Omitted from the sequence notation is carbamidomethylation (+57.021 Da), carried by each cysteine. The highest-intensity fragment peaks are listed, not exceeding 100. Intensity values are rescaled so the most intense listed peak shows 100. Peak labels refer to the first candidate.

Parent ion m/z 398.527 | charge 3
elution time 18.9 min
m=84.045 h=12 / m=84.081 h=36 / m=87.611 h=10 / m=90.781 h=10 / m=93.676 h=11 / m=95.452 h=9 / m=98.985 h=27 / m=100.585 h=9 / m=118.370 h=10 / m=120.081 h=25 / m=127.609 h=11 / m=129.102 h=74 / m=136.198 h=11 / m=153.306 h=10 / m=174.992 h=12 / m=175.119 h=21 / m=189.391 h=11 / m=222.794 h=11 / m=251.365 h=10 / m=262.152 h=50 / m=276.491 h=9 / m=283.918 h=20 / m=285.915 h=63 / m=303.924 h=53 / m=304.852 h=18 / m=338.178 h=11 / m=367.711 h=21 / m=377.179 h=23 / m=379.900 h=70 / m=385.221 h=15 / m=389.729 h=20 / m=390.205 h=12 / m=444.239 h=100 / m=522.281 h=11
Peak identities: 84.05 is E-H2O immonium, 120.08 is b2-NH3 2+, 175.12 is y1, 262.15 is y2, 377.18 is y3, 385.22 is b3
First choice: RVEGNNFDSR
Match confidence: 90%
PTMs: none
Elemental formula: C48H76N18O18
Matched intensity: 18%
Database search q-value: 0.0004
From protein: Protein translocase subunit SecA (secA, A0ABM5M1H7)
Location: 584-593
Species: Bacillus atrophaeus
Order not fixed by the main ion series: R1-E3, G4-F7

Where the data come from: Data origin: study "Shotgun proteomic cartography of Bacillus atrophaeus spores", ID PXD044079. The biological material was derived from Bacillus atrophaeus ATCC 9372. Recorded for this sample: strain: ATCC 9372; material: spores; extract: SDS-PAGE single band, trypsin digest. Digest: trypsin. Spectra from Q Exactive HF.